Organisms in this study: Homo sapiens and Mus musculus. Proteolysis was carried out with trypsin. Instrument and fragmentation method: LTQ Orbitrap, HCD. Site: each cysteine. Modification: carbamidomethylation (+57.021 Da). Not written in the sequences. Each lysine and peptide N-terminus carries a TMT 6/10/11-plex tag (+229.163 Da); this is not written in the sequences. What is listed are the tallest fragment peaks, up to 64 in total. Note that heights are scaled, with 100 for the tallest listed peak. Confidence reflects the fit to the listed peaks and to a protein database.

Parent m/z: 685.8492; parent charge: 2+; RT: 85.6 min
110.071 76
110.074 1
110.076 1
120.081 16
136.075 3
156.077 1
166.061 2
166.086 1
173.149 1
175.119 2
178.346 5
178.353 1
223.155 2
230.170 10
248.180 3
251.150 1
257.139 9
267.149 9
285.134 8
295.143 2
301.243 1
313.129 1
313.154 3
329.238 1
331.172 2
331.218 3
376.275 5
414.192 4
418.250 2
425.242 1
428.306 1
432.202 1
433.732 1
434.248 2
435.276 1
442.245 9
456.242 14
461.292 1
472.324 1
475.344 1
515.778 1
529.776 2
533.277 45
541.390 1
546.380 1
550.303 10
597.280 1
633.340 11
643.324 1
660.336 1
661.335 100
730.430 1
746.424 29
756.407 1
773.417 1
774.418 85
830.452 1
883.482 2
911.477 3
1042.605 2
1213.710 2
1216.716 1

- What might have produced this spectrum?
  TSDQIHFFF (confidence 99%)

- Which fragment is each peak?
  imm(H) 110.071 | imm(F) 120.081 | y1 166.086 | int. IH-CO 223.155 | cleaved tag 230.170 | int. IH 251.150 | int. HF-CO 257.139 | int. HF 285.134 | y2-H2O 295.143 | y2 313.154 | b1 331.218 | b2 418.250 | int. HFF 432.202 | b6++ 456.242 | b7++ 529.776 | b3 533.277 | y4 597.280 | a4 633.340 | b4-H2O 643.324 | b4 661.335 | a5 746.424 | b5-H2O 756.407 | b5 774.418 | a6 883.482 | b6 911.477

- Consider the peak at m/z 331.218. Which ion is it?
  m/z 331.218 is labelled b1, which refers to the first residue (T), charge 1+.

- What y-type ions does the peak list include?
  y1, y2 and y4.

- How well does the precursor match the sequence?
  theoretical_mz=685.8507; error=-2.3 ppm.